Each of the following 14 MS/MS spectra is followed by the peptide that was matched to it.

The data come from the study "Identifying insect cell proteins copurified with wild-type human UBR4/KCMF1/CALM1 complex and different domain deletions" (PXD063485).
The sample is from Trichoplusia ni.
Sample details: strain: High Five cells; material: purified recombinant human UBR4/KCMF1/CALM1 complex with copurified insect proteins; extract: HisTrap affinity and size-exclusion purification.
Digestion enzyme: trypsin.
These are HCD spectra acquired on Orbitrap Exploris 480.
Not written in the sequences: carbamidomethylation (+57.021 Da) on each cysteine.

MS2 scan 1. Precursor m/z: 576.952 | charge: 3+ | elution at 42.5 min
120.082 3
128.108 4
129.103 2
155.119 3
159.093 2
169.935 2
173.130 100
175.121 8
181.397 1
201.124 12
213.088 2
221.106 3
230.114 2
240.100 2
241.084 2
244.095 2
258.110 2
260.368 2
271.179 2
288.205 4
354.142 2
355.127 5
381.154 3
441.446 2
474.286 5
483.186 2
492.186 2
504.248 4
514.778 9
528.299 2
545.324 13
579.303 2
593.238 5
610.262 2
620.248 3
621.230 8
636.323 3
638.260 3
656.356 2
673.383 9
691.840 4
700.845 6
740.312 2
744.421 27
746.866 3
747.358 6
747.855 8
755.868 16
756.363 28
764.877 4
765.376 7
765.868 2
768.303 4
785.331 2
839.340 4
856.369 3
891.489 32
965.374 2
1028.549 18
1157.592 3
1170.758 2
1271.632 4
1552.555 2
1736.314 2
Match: TVQENEHFAQAWLR (prob. 99%)
PTMs: none | Protein's organism: Trichoplusia ni
Labelled peaks: Imm-F = 120.08 | Imm-W = 159.09 | a_2 = 173.13 | y_1 = 175.12 | b_2 = 201.12 | QE-CO internal = 230.11 | QE-H2O internal = 240.10 | EN internal = 244.10 | QE internal = 258.11 | y_2-NH3 = 271.18 | y_2 = 288.21 | NEH internal = 381.15 | y_3 = 474.29 | y_8++ = 514.78 | y_4-NH3 = 528.30 | y_4 = 545.32 | y_9++ = 579.30 | y_10++ = 636.32 | y_5-NH3 = 656.36 | y_5 = 673.38 | y_11-H2O++ = 691.84 | y_11++ = 700.85 | y_6 = 744.42 | y_12-H2O++ = 755.87 | y_12-NH3++ = 756.36 | y_12++ = 764.88 | y_12++ iso1 = 765.38 | y_7 = 891.49 | y_8 = 1028.55 | y_9 = 1157.59 | y_10 = 1271.63

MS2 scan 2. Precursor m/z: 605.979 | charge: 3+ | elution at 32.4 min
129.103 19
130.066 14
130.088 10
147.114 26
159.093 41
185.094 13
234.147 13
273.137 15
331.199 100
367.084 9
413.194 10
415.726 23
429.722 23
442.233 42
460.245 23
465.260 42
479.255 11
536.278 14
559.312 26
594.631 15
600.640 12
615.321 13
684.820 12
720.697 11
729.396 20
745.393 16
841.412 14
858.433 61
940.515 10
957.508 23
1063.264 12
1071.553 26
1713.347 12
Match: KLRTDDEVNWVEPSK (prob. 99%)
PTMs: none | Protein's organism: Trichoplusia ni
Labelled peaks: y_1-H2O = 129.10 | y_1-NH3 = 130.09 | y_1 = 147.11 | Imm-W = 159.09 | PS internal = 185.09 | y_2 = 234.15 | y_3 = 331.20 | b_7++ = 429.72 | y_4-H2O = 442.23 | y_4 = 460.25 | b_8++ = 479.26 | b_9++ = 536.28 | y_5 = 559.31 | b_6 = 729.40 | y_6 = 745.39 | b_7-NH3 = 841.41 | b_7 = 858.43 | b_8 = 957.51 | b_9 = 1071.55

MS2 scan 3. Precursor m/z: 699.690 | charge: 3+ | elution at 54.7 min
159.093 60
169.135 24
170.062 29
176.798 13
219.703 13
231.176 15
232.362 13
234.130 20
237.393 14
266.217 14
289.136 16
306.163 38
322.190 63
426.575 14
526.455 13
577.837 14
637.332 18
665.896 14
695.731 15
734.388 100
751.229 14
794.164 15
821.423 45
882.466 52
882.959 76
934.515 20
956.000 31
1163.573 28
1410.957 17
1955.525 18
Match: WFGGRPVYAELSPVTDFR (prob. 90%)
PTMs: none | Protein's organism: Trichoplusia ni
Labelled peaks: Imm-W = 159.09 | a_2 = 306.16 | y_2 = 322.19 | y_5 = 637.33 | y_6 = 734.39 | y_7 = 821.42 | y_16++ = 882.47 | y_8 = 934.52 | y_17++ = 956.00 | b_10 = 1163.57

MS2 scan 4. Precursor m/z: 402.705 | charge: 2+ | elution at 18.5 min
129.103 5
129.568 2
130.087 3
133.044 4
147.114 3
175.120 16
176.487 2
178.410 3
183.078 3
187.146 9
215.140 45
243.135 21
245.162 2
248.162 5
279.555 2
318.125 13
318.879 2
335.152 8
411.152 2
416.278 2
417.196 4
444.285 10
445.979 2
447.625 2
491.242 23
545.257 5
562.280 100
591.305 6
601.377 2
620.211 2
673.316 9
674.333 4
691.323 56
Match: IEAGVCR (prob. 98%)
PTMs: only the fixed ones
Labelled peaks: Imm-C(cam) = 133.04 | y_1 = 175.12 | a_2 = 215.14 | b_2 = 243.14 | y_2-NH3 = 318.13 | y_2 = 335.15 | y_3-NH3 = 417.20 | y_4 = 491.24 | y_5-NH3 = 545.26 | y_5 = 562.28 | y_6-H2O = 673.32 | y_6 = 691.32

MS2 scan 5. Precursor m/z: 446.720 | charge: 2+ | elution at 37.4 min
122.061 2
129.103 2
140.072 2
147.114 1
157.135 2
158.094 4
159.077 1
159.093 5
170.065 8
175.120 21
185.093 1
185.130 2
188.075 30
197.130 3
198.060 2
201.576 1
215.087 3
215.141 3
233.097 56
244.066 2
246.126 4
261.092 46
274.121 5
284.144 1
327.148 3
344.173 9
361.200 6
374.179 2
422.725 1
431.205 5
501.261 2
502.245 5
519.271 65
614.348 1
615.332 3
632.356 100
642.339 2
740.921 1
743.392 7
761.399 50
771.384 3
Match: MEIASWR (prob. 99%)
PTMs: none | Protein's organism: Trichoplusia ni
Labelled peaks: IA-CO internal = 157.14 | y_1-NH3 = 158.09 | AS internal = 159.08 | Imm-W = 159.09 | y_1 = 175.12 | IA internal = 185.13 | a_2 = 233.10 | SW-CO internal = 246.13 | b_2 = 261.09 | SW internal = 274.12 | y_2-NH3 = 344.17 | y_2 = 361.20 | b_3 = 374.18 | y_3-NH3 = 431.21 | y_4-H2O = 501.26 | y_4-NH3 = 502.25 | y_4 = 519.27 | y_5-H2O = 614.35 | y_5-NH3 = 615.33 | y_5 = 632.36 | y_6-H2O = 743.39 | y_6 = 761.40

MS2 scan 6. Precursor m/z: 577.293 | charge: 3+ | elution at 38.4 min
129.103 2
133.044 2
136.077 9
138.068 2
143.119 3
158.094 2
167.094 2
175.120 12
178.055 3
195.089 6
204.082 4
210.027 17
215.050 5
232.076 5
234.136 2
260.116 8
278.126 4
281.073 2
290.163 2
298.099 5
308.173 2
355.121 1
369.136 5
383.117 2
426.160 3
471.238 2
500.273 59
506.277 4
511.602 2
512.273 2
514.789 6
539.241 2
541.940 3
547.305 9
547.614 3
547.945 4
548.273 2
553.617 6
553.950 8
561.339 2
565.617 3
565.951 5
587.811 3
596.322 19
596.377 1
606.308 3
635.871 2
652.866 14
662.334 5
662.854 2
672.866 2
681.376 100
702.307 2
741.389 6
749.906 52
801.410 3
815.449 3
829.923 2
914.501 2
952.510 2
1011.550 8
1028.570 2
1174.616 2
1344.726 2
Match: ACHGIYPLRDVCIR (prob. 99%)
PTMs: only the fixed ones | Protein's organism: Trichoplusia ni
Labelled peaks: Imm-C(cam) = 133.04 | Imm-Y = 136.08 | y_1-NH3 = 158.09 | HG-CO internal = 167.09 | y_1 = 175.12 | HG internal = 195.09 | a_2 = 204.08 | b_2 = 232.08 | CH internal = 298.10 | HGI internal = 308.17 | CHG internal = 355.12 | b_3 = 369.14 | b_4 = 426.16 | HGIY internal = 471.24 | y_12+++ = 500.27 | y_8-NH3++ = 506.28 | y_8++ = 514.79 | b_5 = 539.24 | y_4 = 547.31 | y_13+++ = 553.62 | y_13+++ iso1 = 553.95 | y_9-NH3++ = 587.81 | y_9++ = 596.32 | y_10++ = 652.87 | y_5 = 662.33 | y_11-NH3++ = 672.87 | y_11++ = 681.38 | b_6 = 702.31 | y_12-NH3++ = 741.39 | y_12++ = 749.91 | y_6-NH3 = 801.41 | y_13++ = 829.92 | y_7-NH3 = 914.50 | y_8-NH3 = 1011.55 | y_8 = 1028.57 | y_9-NH3 = 1174.62 | y_11-NH3 = 1344.73

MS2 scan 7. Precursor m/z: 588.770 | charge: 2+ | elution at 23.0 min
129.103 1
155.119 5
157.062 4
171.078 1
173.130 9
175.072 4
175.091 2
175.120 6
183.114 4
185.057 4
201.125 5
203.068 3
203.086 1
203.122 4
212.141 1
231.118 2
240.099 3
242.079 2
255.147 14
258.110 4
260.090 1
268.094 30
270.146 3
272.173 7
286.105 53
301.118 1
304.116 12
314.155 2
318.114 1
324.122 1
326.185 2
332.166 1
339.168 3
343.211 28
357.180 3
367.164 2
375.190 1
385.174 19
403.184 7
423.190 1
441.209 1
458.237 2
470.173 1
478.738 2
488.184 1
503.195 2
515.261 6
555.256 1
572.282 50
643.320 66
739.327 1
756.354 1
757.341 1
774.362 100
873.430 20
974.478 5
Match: DSTVMAGGDAPR (prob. 99%)
PTMs: none | Protein's organism: Trichoplusia ni
Labelled peaks: TV-CO internal = 173.13 | a_2 = 175.07 | MA-CO internal = 175.09 | y_1 = 175.12 | TV-H2O internal = 183.11 | b_2-H2O = 185.06 | TV internal = 201.13 | b_2 = 203.07 | MA internal = 203.09 | VM-CO internal = 203.12 | VM internal = 231.12 | y_2-NH3 = 255.15 | y_2 = 272.17 | b_3-H2O = 286.11 | AGGD internal = 301.12 | b_3 = 304.12 | TVM-H2O internal = 314.16 | y_3-NH3 = 326.19 | TVM internal = 332.17 | y_3 = 343.21 | a_4 = 375.19 | b_4-H2O = 385.17 | b_4 = 403.18 | y_4-NH3 = 441.21 | y_4 = 458.24 | y_10-H2O++ = 478.74 | y_5 = 515.26 | y_6-NH3 = 555.26 | y_6 = 572.28 | y_7 = 643.32 | y_8-H2O = 756.35 | y_8-NH3 = 757.34 | y_8 = 774.36 | y_9 = 873.43 | y_10 = 974.48

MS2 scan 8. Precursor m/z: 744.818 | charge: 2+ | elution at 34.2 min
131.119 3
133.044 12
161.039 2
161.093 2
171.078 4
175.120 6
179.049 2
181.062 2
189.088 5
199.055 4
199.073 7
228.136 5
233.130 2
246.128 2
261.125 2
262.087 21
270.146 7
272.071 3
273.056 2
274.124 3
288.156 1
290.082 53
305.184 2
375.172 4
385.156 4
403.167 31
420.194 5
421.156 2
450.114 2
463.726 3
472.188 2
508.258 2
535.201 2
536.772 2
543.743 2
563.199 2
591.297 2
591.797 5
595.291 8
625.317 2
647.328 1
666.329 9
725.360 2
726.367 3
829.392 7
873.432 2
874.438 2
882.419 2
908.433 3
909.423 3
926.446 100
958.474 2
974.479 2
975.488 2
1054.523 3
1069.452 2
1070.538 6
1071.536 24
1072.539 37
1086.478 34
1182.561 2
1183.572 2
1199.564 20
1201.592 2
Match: CELCPYASTTMR (prob. 99%)
PTMs: only the fixed ones | Protein's organism: Trichoplusia ni
Labelled peaks: a_1 = 133.04 | ST-CO internal = 161.09 | ST-H2O internal = 171.08 | y_1 = 175.12 | ST internal = 189.09 | PY-CO internal = 233.13 | LC-CO internal = 246.13 | PY internal = 261.13 | a_2 = 262.09 | b_2-H2O = 272.07 | LC internal = 274.12 | b_2 = 290.08 | a_3 = 375.17 | b_3-H2O = 385.16 | b_3 = 403.17 | CPY internal = 421.16 | y_8++ = 463.73 | y_4 = 508.26 | a_4 = 535.20 | y_9++ = 543.74 | b_4 = 563.20 | y_5 = 595.29 | y_6 = 666.33 | y_7 = 829.39 | y_8-H2O = 908.43 | y_8-NH3 = 909.42 | y_8 = 926.45 | y_9-NH3 = 1069.45 | y_9 = 1086.48 | y_10 = 1199.56

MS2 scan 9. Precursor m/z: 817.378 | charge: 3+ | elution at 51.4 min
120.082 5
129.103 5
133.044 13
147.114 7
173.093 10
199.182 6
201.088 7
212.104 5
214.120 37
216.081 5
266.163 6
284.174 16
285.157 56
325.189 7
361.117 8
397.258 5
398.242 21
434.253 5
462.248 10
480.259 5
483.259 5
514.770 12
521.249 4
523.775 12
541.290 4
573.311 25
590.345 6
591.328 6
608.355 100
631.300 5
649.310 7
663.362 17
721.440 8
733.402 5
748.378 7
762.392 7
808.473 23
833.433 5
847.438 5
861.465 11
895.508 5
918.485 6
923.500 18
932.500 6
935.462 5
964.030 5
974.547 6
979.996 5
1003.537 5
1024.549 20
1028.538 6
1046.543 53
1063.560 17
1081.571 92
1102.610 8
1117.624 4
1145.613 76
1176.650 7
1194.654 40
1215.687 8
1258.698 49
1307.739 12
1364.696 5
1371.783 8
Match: AECMGIDTHALEFQDAQMAALK (prob. 90%)
PTMs: only the fixed ones | Protein's organism: Trichoplusia ni
Labelled peaks: Imm-F = 120.08 | y_1-H2O = 129.10 | Imm-C(cam) = 133.04 | y_1 = 147.11 | a_2 = 173.09 | b_2 = 201.09 | b_3 = 361.12 | y_8 = 847.44 | y_18++ = 980.00 | y_12 = 1364.70

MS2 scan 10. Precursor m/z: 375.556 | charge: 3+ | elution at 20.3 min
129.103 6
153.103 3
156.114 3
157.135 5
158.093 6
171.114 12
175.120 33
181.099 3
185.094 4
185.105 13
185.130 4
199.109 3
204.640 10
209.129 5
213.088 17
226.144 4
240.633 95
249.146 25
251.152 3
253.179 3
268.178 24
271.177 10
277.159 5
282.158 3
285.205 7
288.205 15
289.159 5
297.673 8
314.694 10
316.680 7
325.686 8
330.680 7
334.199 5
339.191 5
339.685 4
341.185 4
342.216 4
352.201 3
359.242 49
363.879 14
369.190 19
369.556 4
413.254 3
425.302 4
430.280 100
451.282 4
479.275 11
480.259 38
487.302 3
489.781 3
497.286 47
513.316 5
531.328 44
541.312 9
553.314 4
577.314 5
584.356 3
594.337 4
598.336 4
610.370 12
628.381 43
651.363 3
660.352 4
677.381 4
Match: KRPDPTAAIR (prob. 99%)
PTMs: none | Protein's organism: Trichoplusia ni
Labelled peaks: AI-CO internal = 157.14 | y_1-NH3 = 158.09 | PT-CO internal = 171.11 | y_1 = 175.12 | PT-H2O internal = 181.10 | PD-CO internal = 185.09 | AI internal = 185.13 | PT internal = 199.11 | PD internal = 213.09 | b_4-NH3++ = 240.63 | b_4++ = 249.15 | b_2-NH3 = 268.18 | y_2-NH3 = 271.18 | b_2 = 285.21 | y_2 = 288.21 | b_5-NH3++ = 289.16 | b_5++ = 297.67 | y_6++ = 314.69 | b_6-H2O++ = 339.19 | b_6-NH3++ = 339.69 | PTAA internal = 341.19 | y_3-NH3 = 342.22 | y_3 = 359.24 | RPD internal = 369.19 | prec-H2O+++ = 369.56 | y_4-NH3 = 413.25 | y_4 = 430.28 | b_4-H2O = 479.28 | b_4-NH3 = 480.26 | y_9-H2O++ = 489.78 | b_4 = 497.29 | y_5-H2O = 513.32 | y_5 = 531.33 | b_5-NH3 = 577.31 | b_5 = 594.34 | y_6-H2O = 610.37 | y_6 = 628.38 | b_6-H2O = 677.38

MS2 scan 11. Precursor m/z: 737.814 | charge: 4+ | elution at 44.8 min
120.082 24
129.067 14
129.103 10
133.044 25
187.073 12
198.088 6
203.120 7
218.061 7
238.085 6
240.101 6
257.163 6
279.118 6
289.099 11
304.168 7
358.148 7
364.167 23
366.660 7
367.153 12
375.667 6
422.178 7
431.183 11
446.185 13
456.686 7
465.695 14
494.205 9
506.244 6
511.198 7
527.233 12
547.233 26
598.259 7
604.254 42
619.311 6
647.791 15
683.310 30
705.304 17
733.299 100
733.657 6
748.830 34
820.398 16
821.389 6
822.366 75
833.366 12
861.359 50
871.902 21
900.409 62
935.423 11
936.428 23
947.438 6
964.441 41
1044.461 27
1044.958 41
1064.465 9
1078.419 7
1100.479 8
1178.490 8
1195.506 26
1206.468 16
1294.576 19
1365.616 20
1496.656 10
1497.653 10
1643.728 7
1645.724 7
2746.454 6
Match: RECTGEQCGAGVFMAVMEDRHYCGK (prob. 99%)
PTMs: only the fixed ones | Protein's organism: Trichoplusia ni
Labelled peaks: Imm-F = 120.08 | GA internal = 129.07 | y_1-H2O = 129.10 | Imm-C(cam) = 133.04 | GE internal = 187.07 | CG internal = 218.06 | FM internal = 279.12 | QC internal = 289.10 | GVF internal = 304.17 | b_6-H2O++ = 358.15 | y_3 = 364.17 | b_6++ = 367.15 | b_7-H2O++ = 422.18 | b_7++ = 431.18 | b_3 = 446.19 | b_8++ = 511.20 | y_4 = 527.23 | b_4 = 547.23 | y_9++ = 598.26 | b_5 = 604.25 | y_10++ = 647.79 | y_11++ = 683.31 | a_6 = 705.30 | b_6 = 733.30 | y_12++ = 748.83 | y_6 = 820.40 | y_13++ = 822.37 | a_7 = 833.37 | b_7 = 861.36 | y_14++ = 871.90 | y_15++ = 900.41 | y_7 = 935.42 | y_17++ = 964.44 | y_18++ = 1044.46 | y_18++ iso1 = 1044.96 | y_8 = 1064.47 | b_9 = 1078.42 | y_9-NH3 = 1178.49 | y_9 = 1195.51 | b_11 = 1206.47 | y_10 = 1294.58 | y_11 = 1365.62 | y_12 = 1496.66 | y_12 iso1 = 1497.65 | y_13 = 1643.73

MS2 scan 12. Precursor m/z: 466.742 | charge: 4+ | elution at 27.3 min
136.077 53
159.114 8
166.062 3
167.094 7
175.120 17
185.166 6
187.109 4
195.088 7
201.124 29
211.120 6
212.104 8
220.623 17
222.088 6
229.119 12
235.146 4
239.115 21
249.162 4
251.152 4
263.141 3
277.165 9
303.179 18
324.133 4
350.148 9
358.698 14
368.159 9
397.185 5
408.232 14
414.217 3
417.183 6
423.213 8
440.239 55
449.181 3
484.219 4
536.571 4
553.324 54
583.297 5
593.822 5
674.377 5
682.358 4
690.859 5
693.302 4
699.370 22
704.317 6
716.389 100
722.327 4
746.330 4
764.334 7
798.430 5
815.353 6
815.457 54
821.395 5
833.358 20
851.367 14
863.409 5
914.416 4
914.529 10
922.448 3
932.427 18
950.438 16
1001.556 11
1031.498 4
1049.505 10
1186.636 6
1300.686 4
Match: VETHPNGGASVVYLHQR (prob. 99%)
PTMs: none | Protein's organism: Trichoplusia ni
Labelled peaks: Imm-Y = 136.08 | SV-CO internal = 159.11 | y_1 = 175.12 | SV internal = 187.11 | a_2 = 201.12 | TH-CO internal = 211.12 | PN internal = 212.10 | y_3++ = 220.62 | b_2 = 229.12 | VY-CO internal = 235.15 | TH internal = 239.12 | LH internal = 251.15 | VY internal = 263.14 | y_4++ = 277.17 | y_2 = 303.18 | ETH-H2O internal = 350.15 | y_5++ = 358.70 | ETH internal = 368.16 | PNGGA internal = 397.19 | y_6++ = 408.23 | YLH internal = 414.22 | y_3-NH3 = 423.21 | y_3 = 440.24 | PNGGAS internal = 484.22 | y_4 = 553.32 | y_11++ = 593.82 | y_13-NH3++ = 690.86 | y_13++ = 699.37 | y_5 = 716.39 | y_6-NH3 = 798.43 | y_6 = 815.46 | b_9 = 863.41 | y_7 = 914.53 | a_10 = 922.45 | b_10-H2O = 932.43 | b_10 = 950.44 | y_8 = 1001.56 | b_11-H2O = 1031.50 | b_11 = 1049.51 | y_11 = 1186.64 | y_12 = 1300.69

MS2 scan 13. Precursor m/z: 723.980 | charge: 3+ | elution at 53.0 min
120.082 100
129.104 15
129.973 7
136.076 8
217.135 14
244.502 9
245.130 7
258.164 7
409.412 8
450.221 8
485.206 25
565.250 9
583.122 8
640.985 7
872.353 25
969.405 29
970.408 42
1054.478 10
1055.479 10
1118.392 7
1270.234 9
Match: EKYIEEFDFPFCDESSK (prob. 90%)
PTMs: only the fixed ones | Protein's organism: Trichoplusia ni
Labelled peaks: Imm-F = 120.08 | y_1-H2O = 129.10 | Imm-Y = 136.08 | FP-CO internal = 217.14 | FP internal = 245.13 | y_4 = 450.22 | y_8++ = 485.21 | y_5 = 565.25 | y_7 = 872.35 | y_8 = 969.41 | b_8 = 1054.48 | b_8 iso1 = 1055.48

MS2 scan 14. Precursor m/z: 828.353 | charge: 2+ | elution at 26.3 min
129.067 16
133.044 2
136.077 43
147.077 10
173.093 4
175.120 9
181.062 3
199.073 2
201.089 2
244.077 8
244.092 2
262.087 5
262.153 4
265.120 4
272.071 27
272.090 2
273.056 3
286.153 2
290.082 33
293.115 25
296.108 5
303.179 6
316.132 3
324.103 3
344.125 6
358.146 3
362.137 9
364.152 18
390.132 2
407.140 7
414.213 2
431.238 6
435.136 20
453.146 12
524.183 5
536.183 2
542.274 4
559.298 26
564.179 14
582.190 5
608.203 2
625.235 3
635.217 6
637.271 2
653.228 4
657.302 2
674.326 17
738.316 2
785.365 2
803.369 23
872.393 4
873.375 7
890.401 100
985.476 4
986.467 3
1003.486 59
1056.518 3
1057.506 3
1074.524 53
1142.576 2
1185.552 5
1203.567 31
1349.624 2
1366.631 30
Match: ECYEALSEDQQQR (prob. 99%)
PTMs: only the fixed ones | Protein's organism: Trichoplusia ni
Labelled peaks: Imm-C(cam) = 133.04 | Imm-Y = 136.08 | EA-CO internal = 173.09 | y_1 = 175.12 | EA internal = 201.09 | DQ internal = 244.09 | a_2 = 262.09 | YE-CO internal = 265.12 | b_2-H2O = 272.07 | y_2-NH3 = 286.15 | b_2 = 290.08 | YE internal = 293.12 | CY-CO internal = 296.11 | y_2 = 303.18 | CY internal = 324.10 | YEA internal = 364.15 | y_3-NH3 = 414.21 | y_3 = 431.24 | b_3-H2O = 435.14 | b_3 = 453.15 | CYEA internal = 524.18 | y_4-NH3 = 542.27 | y_4 = 559.30 | b_4-H2O = 564.18 | b_4 = 582.19 | a_5 = 625.24 | b_5-H2O = 635.22 | b_5 = 653.23 | y_5-NH3 = 657.30 | y_5 = 674.33 | y_6-H2O = 785.37 | y_6 = 803.37 | y_7-H2O = 872.39 | y_7-NH3 = 873.38 | y_7 = 890.40 | y_8-H2O = 985.48 | y_8-NH3 = 986.47 | y_8 = 1003.49 | y_9-H2O = 1056.52 | y_9-NH3 = 1057.51 | y_9 = 1074.52 | y_10-H2O = 1185.55 | y_10 = 1203.57 | y_11 = 1366.63